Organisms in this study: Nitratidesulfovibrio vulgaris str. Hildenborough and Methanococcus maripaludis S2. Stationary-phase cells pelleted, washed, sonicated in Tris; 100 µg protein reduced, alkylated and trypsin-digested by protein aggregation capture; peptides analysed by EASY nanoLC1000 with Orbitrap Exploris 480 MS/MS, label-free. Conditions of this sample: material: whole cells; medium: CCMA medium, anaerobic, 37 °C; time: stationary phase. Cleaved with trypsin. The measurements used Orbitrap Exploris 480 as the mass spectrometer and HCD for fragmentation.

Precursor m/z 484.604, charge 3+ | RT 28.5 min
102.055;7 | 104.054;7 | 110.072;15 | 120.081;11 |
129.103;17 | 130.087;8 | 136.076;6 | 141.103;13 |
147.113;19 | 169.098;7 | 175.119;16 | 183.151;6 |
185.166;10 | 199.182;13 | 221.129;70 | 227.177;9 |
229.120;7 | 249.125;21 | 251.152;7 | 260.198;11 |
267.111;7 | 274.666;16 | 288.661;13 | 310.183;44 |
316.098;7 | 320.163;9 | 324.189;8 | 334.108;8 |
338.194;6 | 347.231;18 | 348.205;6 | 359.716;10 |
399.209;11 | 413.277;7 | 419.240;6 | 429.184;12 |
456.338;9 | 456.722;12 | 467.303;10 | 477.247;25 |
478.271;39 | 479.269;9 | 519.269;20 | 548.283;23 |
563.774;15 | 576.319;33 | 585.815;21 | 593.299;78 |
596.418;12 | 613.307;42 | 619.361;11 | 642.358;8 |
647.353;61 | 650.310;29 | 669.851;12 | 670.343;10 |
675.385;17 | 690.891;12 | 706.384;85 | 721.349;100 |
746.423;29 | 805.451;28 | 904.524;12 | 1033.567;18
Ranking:
1. APLHEVVLDMSIK: 99%
Modifications: none
Chemical formula: C65H110N16O19S
Bonds covered: 12 of 12
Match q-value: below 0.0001
Observed mass: 1450.790 Da
Annotated peaks: 102.055: E immonium | 104.054: M immonium | 110.072: H immonium | 129.103: y1-H2O | 130.087: y1-NH3 | 141.103: a2 | 147.113: y1 | 169.098: b2 | 229.120: int. EV | 251.152: int. LH | 260.198: y2 | 267.111: int. HE | 316.098: int. DMS-H2O | 334.108: int. DMS | 347.231: y3 | 348.205: int. PLH | 419.240: b4 | 477.247: int. PLHE | 478.271: y4 | 548.283: b5 | 576.319: int. PLHEV | 585.815: y10²⁺ | 593.299: y5 | 619.361: a6 | 642.358: y11²⁺ | 647.353: b6 | 675.385: int. PLHEVV | 690.891: y12²⁺ | 706.384: y6 | 746.423: b7 | 805.451: y7 | 904.524: y8 | 1033.567: y9
Likely also present: TFAMTGWR [z=2] - 175.119: y1 | 249.125: b2 | 320.163: b3 | 519.269: y4 | 650.310: y5 | 721.349: y6